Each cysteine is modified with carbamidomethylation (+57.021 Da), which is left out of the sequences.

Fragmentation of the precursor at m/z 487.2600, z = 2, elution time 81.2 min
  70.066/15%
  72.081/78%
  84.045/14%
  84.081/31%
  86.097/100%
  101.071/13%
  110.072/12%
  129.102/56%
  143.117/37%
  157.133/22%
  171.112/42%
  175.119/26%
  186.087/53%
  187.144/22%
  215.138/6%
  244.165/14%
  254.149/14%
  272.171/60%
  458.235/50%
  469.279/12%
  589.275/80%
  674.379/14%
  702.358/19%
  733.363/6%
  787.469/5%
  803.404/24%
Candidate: VATLMGEPR
Confidence: firm
Intensity explained: 71% | Backbone bonds with an ion: 5 of 8 | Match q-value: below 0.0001 | Protein: D-2-hydroxyglutarate dehydrogenase (ydiJ, Q88EH0) | Position in protein: 66-74 | Organism: Pseudomonas putida
Annotated peaks: 70.066 (imm. P) | 72.081 (imm. V) | 84.045 (imm. E-18) | 86.097 (imm. L/I) | 143.117 (a2) | 171.112 (b2) | 175.119 (y1) | 187.144 (TL-28 internal) | 215.138 (TL internal) | 244.165 (a3) | 254.149 (b3-18) | 272.171 (y2) | 458.235 (y4) | 589.275 (y5) | 803.404 (y7)

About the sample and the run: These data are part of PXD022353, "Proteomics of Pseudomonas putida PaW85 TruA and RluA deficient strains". In terms of species, the sample is from Pseudomonas putida KT2440. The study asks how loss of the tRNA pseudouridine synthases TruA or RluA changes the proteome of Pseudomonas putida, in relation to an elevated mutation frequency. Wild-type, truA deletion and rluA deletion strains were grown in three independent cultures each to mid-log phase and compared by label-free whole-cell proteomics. Recorded for this sample: strain: PaW85 (KT2440 isogenic); material: whole cells; genotype: truA deletion; medium: M9 glucose + casamino acids; time: mid-log phase. Protein digestion was performed with trypsin. The measurements were made on LTQ Orbitrap XL.